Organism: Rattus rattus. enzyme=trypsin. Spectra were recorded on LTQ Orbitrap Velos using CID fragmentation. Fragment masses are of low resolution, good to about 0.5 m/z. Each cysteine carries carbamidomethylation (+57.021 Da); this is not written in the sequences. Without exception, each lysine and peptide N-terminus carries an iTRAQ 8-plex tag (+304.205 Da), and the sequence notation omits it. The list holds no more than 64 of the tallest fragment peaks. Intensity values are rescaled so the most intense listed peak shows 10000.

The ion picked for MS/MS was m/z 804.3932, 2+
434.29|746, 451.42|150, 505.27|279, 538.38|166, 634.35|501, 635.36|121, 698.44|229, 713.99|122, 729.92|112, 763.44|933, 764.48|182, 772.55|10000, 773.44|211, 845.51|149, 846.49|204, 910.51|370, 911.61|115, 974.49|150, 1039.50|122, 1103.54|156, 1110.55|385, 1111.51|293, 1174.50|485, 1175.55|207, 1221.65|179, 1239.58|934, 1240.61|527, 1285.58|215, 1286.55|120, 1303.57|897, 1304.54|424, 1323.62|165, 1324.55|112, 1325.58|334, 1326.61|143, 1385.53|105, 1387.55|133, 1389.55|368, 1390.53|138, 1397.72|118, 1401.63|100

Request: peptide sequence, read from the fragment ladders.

The precursor sits at m/z 804.3932 with charge 2+, so the neutral mass is 1606.772 Da.

The y series is read from the C-terminus and starts from water plus a proton (19.018):
y2 538.38: +519.36 = perhaps K(+304.21) + S (order unknown)
y3 698.44: +160.06 = C(+57.02)
y? 1174.50: +476.06 = a gap of unknown composition
Gap between the last y ion and the whole peptide (MH+): 433.28 = E with the terminal +304.21

Beginning at a proton (1.007), read the b ions from the N-terminus:
b2 505.27: +504.26 = perhaps A + E, or L/I + S, or T + V, after taking off the terminal +304.21 (order unknown)
b3 634.35: +129.08 = E
b4 763.44: +129.09 = E
b5 910.51: +147.07 = possibly F, or M(+15.99)
Interval from the last b ion to the full peptide (MH+ less H2O): 679.26 = a gap of unknown composition

Across the two ladders, b 505.27 to the complement of y 1174.50: 70.98 = A

Together the steps give EAEE<147.07>C<519.36>, with each open stretch written as its mass.

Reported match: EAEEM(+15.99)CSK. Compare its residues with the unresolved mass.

M(+15.99) accounts for the 147.07 gap (calc. 147.035).
SK(+304.21) accounts for the 519.36 gap (calc. 519.332).
Peptide mass: 1606.779 Da (calculated).

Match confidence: 99%
Fragment ions: 505.27 b2, 538.38 y2, 634.35 b3, 635.36 b3 M+1, 698.44 y3, 763.44 b4, 764.48 b4 M+1, 910.51 b5, 911.61 b5 M+1, 1174.50 y7, 1175.55 y7 M+1